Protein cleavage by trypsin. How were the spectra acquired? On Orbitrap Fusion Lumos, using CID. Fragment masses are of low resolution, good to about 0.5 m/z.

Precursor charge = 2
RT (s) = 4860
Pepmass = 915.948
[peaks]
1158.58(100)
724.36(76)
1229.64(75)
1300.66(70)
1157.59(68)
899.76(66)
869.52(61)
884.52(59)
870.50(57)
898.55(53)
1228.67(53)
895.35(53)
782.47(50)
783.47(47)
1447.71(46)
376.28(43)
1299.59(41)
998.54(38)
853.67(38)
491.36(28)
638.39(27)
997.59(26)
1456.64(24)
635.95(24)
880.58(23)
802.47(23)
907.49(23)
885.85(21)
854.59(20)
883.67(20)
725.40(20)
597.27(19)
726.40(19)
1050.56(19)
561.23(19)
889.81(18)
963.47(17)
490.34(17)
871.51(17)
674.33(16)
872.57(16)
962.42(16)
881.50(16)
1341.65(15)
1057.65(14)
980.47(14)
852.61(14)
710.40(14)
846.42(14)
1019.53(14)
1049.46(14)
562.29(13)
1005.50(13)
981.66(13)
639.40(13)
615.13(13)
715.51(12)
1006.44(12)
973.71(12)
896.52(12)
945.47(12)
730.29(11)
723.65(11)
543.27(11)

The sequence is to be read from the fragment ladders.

Precursor (2+) at m/z 915.948: neutral mass 1829.881 Da.

The y series goes from the C-terminus, and its starting value is water plus a proton (19.018):
y1 376.28: +357.26 = K(+229.16)
y2 491.36: +115.08 = D
y3 638.39: +147.03 = F
y4 725.40: +87.01 = S
y5 782.47: +57.07 = G
y6 869.52: +87.05 = S
y7 997.59: +128.07 = Q
y8 1157.59: +160.00 = C(+57.02)
y9 1228.67: +71.08 = A
y10 1299.59: +70.92 = A
Delta (MH+ - last y): 531.30 = an unassigned stretch

Beginning at a proton (1.007), read the b ions from the N-terminus:
b? 674.33: +673.32 = an unassigned stretch
b? 962.42: +288.09 = a mass that would fit C(+57.02) + Q
b? 1049.46: +87.04 = S

Reading, N- to C-terminus: {531.30}AAC[Carbamidomethyl]QSGSFDK[TMT6plex] (unresolved stretches are given as masses).

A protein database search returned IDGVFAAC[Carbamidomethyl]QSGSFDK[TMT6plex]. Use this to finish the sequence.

The gap of 531.30 is IDGVF, calculated 531.269.
Peptide mass: 1829.882 Da (calculated).

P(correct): 99%
Assignments: 376.28 -> y1+, 491.36 -> y2+, 638.39 -> y3+, 725.40 -> y4+, 782.47 -> y5+, 869.52 -> y6+, 997.59 -> y7+, 1157.59 -> y8+, 1228.67 -> y9+, 615.13 -> y9++, 1299.59 -> y10+, 674.33 -> b7+, 962.42 -> b9+, 1049.46 -> b10+, 945.47 -> b9-NH3+, 639.40 -> y3+ M+1